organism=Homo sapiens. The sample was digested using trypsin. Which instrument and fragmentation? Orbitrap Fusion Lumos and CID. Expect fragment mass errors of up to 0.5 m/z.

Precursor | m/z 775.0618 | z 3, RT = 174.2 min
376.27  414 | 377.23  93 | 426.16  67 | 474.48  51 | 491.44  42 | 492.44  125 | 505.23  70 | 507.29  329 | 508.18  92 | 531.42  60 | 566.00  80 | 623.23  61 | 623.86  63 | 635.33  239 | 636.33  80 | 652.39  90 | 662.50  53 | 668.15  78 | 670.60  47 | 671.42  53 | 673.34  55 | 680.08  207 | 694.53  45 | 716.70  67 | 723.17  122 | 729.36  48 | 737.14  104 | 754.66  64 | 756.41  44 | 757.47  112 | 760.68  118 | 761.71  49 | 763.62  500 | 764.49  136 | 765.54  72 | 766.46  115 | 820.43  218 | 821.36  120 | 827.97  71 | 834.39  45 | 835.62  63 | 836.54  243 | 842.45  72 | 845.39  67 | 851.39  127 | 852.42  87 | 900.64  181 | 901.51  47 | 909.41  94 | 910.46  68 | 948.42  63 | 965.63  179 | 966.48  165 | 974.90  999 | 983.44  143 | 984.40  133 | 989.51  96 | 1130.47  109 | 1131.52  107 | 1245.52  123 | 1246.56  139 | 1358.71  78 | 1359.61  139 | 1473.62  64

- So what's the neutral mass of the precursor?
  It is 2322.164 Da, since (m/z − 1.00728) × 3 gives that value.

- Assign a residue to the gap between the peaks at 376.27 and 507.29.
  The gap is 131.02, which matches methionine (M), residue mass 131.04.

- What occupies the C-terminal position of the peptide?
  K = lysine.

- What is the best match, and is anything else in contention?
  {"(+229.16)-ISENFYFDLNSEQMK(+229.16)": 0.99}

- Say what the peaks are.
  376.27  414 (y1) | 377.23  93 (y1 iso1) | 426.16  67 (y5^2+) | 474.48  51 (n/a) | 491.44  42 (n/a) | 492.44  125 (b6^2+) | 505.23  70 (n/a) | 507.29  329 (y2) | 508.18  92 (y2 iso1) | 531.42  60 (n/a) | 566.00  80 (b7^2+) | 623.23  61 (b8^2+) | 623.86  63 (n/a) | 635.33  239 (y3) | 636.33  80 (y3 iso1) | 652.39  90 (n/a) | 662.50  53 (n/a) | 668.15  78 (n/a) | 670.60  47 (n/a) | 671.42  53 (n/a) | 673.34  55 (b4) | 680.08  207 (b9^2+) | 694.53  45 (n/a) | 716.70  67 (n/a) | 723.17  122 (n/a) | 729.36  48 (n/a) | 737.14  104 (b10^2+) | 754.66  64 (n/a) | 756.41  44 (n/a) | 757.47  112 (n/a) | 760.68  118 (n/a) | 761.71  49 (n/a) | 763.62  500 (n/a) | 764.49  136 (n/a) | 765.54  72 (n/a) | 766.46  115 (n/a) | 820.43  218 (b5) | 821.36  120 (b5 iso1) | 827.97  71 (n/a) | 834.39  45 (y5-NH3) | 835.62  63 (n/a) | 836.54  243 (n/a) | 842.45  72 (n/a) | 845.39  67 (n/a) | 851.39  127 (y5) | 852.42  87 (y5 iso1) | 900.64  181 (n/a) | 901.51  47 (n/a) | 909.41  94 (b13^2+) | 910.46  68 (n/a) | 948.42  63 (y6-NH3) | 965.63  179 (b14-H2O^2+ or y6) | 966.48  165 (n/a) | 974.90  999 (b14^2+) | 983.44  143 (b6) | 984.40  133 (n/a) | 989.51  96 (n/a) | 1130.47  109 (b7) | 1131.52  107 (n/a) | 1245.52  123 (b8) | 1246.56  139 (n/a) | 1358.71  78 (b9) | 1359.61  139 (n/a) | 1473.62  64 (n/a)

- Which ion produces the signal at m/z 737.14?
  Peak m/z 737.14 -> b10^2+: the first 10 residues (ISENFYFDLN), charge 2+.

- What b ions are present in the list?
  b4, b5, b6, b7, b8, b9, b10, b13 and b14.

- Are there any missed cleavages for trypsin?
  None were missed.

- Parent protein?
  Dedicator of cytokinesis protein 7 (DOCK7, Q96N67), residues 296 to 310.